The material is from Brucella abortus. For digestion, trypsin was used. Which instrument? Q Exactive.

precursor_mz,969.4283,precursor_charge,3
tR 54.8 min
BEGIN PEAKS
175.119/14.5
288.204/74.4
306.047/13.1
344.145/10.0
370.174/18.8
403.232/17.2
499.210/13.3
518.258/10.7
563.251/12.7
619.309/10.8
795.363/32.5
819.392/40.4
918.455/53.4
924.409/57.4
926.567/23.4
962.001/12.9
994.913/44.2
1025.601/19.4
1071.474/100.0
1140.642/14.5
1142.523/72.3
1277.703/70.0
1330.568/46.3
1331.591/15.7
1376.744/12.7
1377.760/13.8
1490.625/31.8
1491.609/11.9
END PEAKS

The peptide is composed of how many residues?
Length: 25 residues.

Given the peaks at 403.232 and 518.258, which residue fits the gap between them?
Gap of 115.026 observed, consistent with residue mass 115.027 for aspartate (D).

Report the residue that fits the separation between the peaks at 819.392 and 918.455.
The residue matching the gap of 99.063 is valine (V), residue mass 99.068.

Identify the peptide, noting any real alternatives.
FKDEVAEVPSGQEC[Carbamidomethyl]GMAFENYDDIR [near certain, 99%]

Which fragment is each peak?
y1 175.119 | y2 288.204 | DEV internal 344.145 | PSGQ internal 370.174 | y3 403.232 | y4 518.258 | y9-17(2+) 563.251 | b5 619.309 | y6 795.363 | b7 819.392 | b8 918.455 | y7 924.409 | y17(2+) 994.913 | y8 1071.474 | y9 1142.523 | y11 1330.568 | y12 1490.625

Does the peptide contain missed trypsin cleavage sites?
Missed after K2; count 1.